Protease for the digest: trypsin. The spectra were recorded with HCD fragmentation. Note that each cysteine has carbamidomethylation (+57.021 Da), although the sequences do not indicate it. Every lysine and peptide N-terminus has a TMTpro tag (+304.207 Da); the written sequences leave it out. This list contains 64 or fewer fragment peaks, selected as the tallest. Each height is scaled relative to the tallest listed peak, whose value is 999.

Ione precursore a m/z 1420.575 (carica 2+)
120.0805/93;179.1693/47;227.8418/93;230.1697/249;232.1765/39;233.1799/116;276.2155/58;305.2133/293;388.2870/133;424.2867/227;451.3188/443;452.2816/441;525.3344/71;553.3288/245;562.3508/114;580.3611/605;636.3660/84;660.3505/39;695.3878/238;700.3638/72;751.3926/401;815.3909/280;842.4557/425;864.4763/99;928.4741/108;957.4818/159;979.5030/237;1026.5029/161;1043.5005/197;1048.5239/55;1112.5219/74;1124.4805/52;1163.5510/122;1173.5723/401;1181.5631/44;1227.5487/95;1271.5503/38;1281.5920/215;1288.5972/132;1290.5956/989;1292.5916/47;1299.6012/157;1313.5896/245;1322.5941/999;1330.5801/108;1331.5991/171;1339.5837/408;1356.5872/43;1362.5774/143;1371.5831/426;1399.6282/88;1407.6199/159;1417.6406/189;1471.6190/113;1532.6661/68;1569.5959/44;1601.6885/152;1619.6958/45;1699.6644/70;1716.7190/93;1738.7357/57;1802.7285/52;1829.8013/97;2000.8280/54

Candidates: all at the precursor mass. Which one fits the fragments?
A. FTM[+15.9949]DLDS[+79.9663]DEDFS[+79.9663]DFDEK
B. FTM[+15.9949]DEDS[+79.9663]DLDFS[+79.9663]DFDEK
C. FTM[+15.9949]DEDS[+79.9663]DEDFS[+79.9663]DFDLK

The peptide is FTM[+15.9949]DLDS[+79.9663]DEDFS[+79.9663]DFDEK (A). Ion matches (b and y): 14 for A, 12 for B and 5 for C.

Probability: 99%
Assignments:
immonium F: 120.0805
intact tag: 305.2133
a1: 424.2867
y1: 451.3188
b1: 452.2816
a2: 525.3344
b2: 553.3288
y2-H2O: 562.3508
y2: 580.3611
b3-CH4SO: 636.3660
y3: 695.3878
b3: 700.3638
b4-CH4SO: 751.3926
b4: 815.3909
y4: 842.4557
b5-CH4SO: 864.4763
b5: 928.4741
y5: 957.4818
b6-CH4SO: 979.5030
y6-H3PO4: 1026.5029
b6: 1043.5005
b7-H3PO4: 1112.5219
y6: 1124.4805
y7-H3PO4: 1173.5723
b8-H3PO4: 1227.5487
y7: 1271.5503
y8-H3PO4: 1288.5972
b9-H3PO4: 1356.5872
p-H3PO4^2+: 1371.5831
y9-H3PO4: 1417.6406
b10-H3PO4: 1471.6190
y10-H3PO4: 1532.6661
b10: 1569.5959
y11-H3PO4: 1699.6644